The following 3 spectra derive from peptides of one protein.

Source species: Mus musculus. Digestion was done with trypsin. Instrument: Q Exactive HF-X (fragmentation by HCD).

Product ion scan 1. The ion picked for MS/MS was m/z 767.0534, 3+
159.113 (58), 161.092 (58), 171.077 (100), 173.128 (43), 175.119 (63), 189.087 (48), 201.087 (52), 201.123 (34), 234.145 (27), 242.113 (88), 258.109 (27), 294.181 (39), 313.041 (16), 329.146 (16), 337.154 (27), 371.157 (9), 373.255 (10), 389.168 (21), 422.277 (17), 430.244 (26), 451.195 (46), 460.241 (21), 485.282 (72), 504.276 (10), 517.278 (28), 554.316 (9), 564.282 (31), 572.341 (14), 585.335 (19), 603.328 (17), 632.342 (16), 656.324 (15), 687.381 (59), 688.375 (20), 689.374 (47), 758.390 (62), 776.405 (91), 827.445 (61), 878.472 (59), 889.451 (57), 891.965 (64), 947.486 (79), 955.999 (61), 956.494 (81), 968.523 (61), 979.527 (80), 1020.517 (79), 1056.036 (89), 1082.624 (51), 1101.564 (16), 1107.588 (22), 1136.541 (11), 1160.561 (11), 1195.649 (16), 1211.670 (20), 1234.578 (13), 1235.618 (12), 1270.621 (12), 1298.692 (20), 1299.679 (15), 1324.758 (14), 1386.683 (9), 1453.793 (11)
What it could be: {"STAEQEAEELEKLQQYKFK": "99%"}
Explained peaks:
294.18  y2
422.28  y3
585.34  y4
1082.62  y8
1211.67  y9
1324.76  y10
1453.79  y11
827.45  y13^2+
891.97  y14^2+
956.00  y15^2+
1020.52  y16^2+
1056.04  y17^2+
189.09  b2
389.17  b4
947.49  y15-17^2+
171.08  b2-18
242.11  b3-18
371.16  b4-18
161.09  a2
329.15  internal AEQ
956.49  y15^2+ isotope

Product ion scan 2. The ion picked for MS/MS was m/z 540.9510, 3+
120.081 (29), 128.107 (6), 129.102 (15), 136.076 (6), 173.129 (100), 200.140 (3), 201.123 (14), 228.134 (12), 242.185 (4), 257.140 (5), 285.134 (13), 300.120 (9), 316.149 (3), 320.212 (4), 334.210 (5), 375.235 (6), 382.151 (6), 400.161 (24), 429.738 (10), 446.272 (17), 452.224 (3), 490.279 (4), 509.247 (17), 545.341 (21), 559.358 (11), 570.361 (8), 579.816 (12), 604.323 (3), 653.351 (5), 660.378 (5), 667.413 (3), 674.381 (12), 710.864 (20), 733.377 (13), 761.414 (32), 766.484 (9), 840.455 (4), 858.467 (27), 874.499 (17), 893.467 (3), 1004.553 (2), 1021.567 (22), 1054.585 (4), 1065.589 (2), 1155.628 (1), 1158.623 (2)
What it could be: {"TVDFHFLTDERIK": "99%"}
Explained peaks:
545.34  y4
761.41  y6
874.50  y7
1021.57  y8
1158.62  y9
579.82  y9^2+
653.35  y10^2+
710.86  y11^2+
201.12  b2
316.15  b3
129.10  y1-18
242.19  y2-18
200.14  y3-17^2+
173.13  a2
257.14  internal FH-28
285.13  internal FH
400.16  internal DFH
120.08  imm F

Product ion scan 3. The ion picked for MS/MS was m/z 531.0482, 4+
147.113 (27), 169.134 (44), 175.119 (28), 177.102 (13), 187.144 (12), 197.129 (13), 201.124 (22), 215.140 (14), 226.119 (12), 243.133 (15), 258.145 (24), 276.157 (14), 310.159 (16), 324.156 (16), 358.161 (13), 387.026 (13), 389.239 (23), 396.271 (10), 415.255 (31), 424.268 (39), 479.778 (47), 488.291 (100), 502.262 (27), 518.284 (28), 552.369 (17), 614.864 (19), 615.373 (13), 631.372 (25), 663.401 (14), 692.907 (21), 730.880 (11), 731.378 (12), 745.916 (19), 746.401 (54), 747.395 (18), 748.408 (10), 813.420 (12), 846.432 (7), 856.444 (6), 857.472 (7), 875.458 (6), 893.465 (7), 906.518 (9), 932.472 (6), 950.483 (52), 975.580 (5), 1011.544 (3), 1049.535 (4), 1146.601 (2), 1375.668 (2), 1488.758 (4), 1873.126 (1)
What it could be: {"RAPVKPPTQPVGFDLEIEK": "99%"}
Explained peaks:
147.11  y1
276.16  y2
389.24  y3
518.28  y4
631.37  y5
746.40  y6
893.47  y7
950.48  y8
1049.54  y9
1146.60  y10
424.27  b4
552.37  b5
975.58  b9
488.29  b9^2+
614.86  b12^2+
745.92  b14^2+
258.15  y2-18
875.46  y7-18
932.47  y8-18
415.26  b8-18^2+
479.78  b9-17^2+
396.27  a4
169.13  internal PV-28
197.13  internal PV
215.14  internal LE-28
226.12  internal QP
243.13  internal LE
358.16  internal DLE

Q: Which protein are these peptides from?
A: Targeting protein for Xklp2 (Tpx2, A2APB8).

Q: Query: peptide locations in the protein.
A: TVDFHFLTDERIK (259-271), STAEQEAEELEKLQQYKFK (385-403), RAPVKPPTQPVGFDLEIEK (421-439).

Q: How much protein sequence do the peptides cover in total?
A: 51 of 745 residues, which is 7%.